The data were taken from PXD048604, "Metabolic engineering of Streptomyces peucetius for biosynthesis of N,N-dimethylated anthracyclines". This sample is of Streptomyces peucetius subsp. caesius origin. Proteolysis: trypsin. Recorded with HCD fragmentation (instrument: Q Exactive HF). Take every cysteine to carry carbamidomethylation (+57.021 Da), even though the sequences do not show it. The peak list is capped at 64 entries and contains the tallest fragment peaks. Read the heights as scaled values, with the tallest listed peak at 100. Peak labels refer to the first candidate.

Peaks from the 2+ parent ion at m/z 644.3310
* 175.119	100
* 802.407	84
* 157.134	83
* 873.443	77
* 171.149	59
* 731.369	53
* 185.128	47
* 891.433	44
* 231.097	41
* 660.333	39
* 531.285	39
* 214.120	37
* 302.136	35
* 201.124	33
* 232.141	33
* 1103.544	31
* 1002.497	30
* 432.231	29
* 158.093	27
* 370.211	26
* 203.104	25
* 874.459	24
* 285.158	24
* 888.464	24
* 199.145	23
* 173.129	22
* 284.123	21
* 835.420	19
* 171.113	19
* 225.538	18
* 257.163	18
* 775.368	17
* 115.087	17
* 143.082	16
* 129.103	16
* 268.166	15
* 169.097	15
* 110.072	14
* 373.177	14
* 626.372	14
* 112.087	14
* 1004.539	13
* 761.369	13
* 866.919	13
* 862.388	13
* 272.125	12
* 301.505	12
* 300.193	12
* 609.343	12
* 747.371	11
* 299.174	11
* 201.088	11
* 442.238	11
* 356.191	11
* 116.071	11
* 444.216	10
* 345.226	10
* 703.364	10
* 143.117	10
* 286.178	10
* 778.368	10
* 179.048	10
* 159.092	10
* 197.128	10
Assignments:
- 112.087: R-NH3 immonium
- 115.087: int. AA-CO
- 143.082: int. AA
- 143.117: int. VA-CO
- 157.134: a2+
- 158.093: y1-NH3+
- 171.113: int. VA
- 175.119: y1+
- 185.128: b2+
- 201.088: int. EA
- 203.104: int. TE-CO
- 214.120: int. AAA
- 231.097: int. TE
- 232.141: y2+
- 268.166: b3-H2O+
- 272.125: int. EAA
- 284.123: int. TEA-H2O
- 286.178: b3+
- 302.136: int. TEA
- 531.285: y5+
- 660.333: y6+
- 731.369: y7+
- 802.407: y8+
- 873.443: y9+
- 1002.497: y10+
- 1103.544: y11+
Suggested sequence: AITEAAAEVAEGR - very strong
PTMs: none
Theoretical neutral mass: 1286.6466 Da
Precursor error: +0.6 ppm
Explained intensity: 58%
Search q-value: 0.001
Termini: one end was not made by the enzyme